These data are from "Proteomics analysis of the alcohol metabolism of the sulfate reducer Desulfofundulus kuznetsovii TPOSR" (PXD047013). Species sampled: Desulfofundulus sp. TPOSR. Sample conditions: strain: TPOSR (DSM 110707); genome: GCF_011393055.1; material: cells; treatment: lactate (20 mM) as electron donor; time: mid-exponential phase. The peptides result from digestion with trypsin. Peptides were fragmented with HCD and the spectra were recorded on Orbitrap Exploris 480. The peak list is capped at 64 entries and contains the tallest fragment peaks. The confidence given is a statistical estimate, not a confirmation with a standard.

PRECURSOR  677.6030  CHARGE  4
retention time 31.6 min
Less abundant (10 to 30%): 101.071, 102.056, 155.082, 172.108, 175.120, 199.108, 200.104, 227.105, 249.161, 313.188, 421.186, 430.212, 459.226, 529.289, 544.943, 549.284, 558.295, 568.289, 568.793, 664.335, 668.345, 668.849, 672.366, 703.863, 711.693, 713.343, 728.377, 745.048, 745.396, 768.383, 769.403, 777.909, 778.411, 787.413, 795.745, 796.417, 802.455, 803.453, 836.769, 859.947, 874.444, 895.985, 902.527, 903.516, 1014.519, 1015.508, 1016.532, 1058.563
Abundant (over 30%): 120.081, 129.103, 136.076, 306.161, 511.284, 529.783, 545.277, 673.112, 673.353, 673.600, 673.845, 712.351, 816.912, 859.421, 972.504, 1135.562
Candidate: QALYVKEKDPEATVYIFYKDMR
Match probability: 99%
Next best: none
Chemical formula: C125H191N29O36S | Calculated mass: 2706.3727 Da | Precursor mass error: +3.8 ppm | Cleavages seen: 15 of 21 | Residues the ladder does not order: Q1-A2, Y4-V5, K6-D9, T13-V14
Assignments:
* 175.120 = y1
* 306.161 = y2
* 421.186 = y3
* 549.284 = y4
* 712.351 = y5
* 859.421 = y6
* 430.212 = y6^2+
* 972.504 = y7
* 1135.562 = y8
* 568.289 = y8^2+
* 668.345 = y10^2+
* 703.863 = y11^2+
* 768.383 = y12^2+
* 816.912 = y13^2+
* 544.943 = y13^3+
* 711.693 = y17^3+
* 836.769 = y20^3+
* 200.104 = b2
* 313.188 = b3
* 459.226 = b4-NH3
* 558.295 = b5-NH3
* 1058.563 = b9-NH3
* 529.289 = b9-H2O^2+
* 529.783 = b9-NH3^2+
* 728.377 = b13-H2O^2+
* 777.909 = b14-H2O^2+
* 778.411 = b14-NH3^2+
* 859.947 = b15-NH3^2+
* 101.071 = a1
* 172.108 = a2
* 673.353 = parent-NH3^4+
* 199.108 = internal PE-CO
* 227.105 = internal PE
* 102.056 = E immonium
* 120.081 = F immonium
* 136.076 = Y immonium
* 545.277 = y13^3+ 13C
* 568.793 = y8^2+ 13C
* 668.849 = y10^2+ 13C
* 673.600 = parent-NH3^4+ 13C
* 673.845 = parent-NH3^4+ 13C2